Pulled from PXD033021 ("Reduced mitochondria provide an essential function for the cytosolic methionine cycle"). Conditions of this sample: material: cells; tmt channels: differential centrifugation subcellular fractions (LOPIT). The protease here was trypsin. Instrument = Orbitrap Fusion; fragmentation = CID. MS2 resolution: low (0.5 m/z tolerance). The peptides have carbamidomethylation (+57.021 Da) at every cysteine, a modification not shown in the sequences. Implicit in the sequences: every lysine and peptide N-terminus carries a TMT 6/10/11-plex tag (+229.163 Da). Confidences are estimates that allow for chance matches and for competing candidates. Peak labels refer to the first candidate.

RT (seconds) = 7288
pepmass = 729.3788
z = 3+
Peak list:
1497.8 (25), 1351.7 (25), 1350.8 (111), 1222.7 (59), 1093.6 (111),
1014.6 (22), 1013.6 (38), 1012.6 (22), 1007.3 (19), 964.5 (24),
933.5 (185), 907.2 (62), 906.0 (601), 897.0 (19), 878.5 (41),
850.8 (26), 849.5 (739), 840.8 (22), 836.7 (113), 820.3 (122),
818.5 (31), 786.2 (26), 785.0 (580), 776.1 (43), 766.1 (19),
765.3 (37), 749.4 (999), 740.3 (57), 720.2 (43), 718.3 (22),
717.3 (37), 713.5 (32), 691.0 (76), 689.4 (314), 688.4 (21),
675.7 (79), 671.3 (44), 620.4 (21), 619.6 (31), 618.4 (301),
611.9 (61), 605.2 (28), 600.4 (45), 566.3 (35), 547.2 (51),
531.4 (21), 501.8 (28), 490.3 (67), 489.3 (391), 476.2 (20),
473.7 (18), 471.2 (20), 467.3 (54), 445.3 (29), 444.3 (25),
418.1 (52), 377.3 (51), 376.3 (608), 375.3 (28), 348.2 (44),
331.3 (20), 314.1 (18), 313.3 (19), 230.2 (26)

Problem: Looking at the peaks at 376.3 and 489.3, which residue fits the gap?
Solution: Measured gap 113.0 versus residue mass 113.1: a match to leucine or isoleucine (L/I).

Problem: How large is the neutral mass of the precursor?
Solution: 2185.115 Da. Working: subtract the proton mass 1.00728 from the m/z, then multiply by 3.

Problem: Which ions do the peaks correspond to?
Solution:
| m/z | ion |
|---|---|
| 376.3 | y(1) |
| 489.3 | y(2) |
| 618.4 | y(3) |
| 689.4 | y(4) |
| 836.7 | y(5) |
| 964.5 | y(6) |
| 331.3 | b(1) |
| 820.3 | b(5) |
| 933.5 | b(6) |
| 611.9 | b(8)²⁺ |
| 1350.8 | b(9) |
| 1497.8 | b(10) |
| 749.4 | b(10)²⁺ |
| 785.0 | b(11)²⁺ |
| 849.5 | b(12)²⁺ |
| 906.0 | b(13)²⁺ |
| 600.4 | y(3)-H2O |
| 818.5 | y(5)-H2O |
| 1093.6 | y(7) or b(7) |
| 377.3 | y(1) iso1 |
| 490.3 | y(2) iso1 |
| 619.6 | y(3) iso1 |
| 1351.7 | b(9) iso1 |

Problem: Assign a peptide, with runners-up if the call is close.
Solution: TCSLELCEQFAELK, probability 0.99

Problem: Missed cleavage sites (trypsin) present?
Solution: No site was missed.

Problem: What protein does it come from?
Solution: Threonine synthase (PAPYR_2661, A0ABQ8UNS8), residues 218 to 231.

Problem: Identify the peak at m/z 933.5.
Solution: The ion b(6) gives the peak at m/z 933.5; it corresponds to the first 6 residues (TCSLEL), charge 1+.

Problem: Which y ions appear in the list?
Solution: y1, y2, y3, y4, y5 and y6.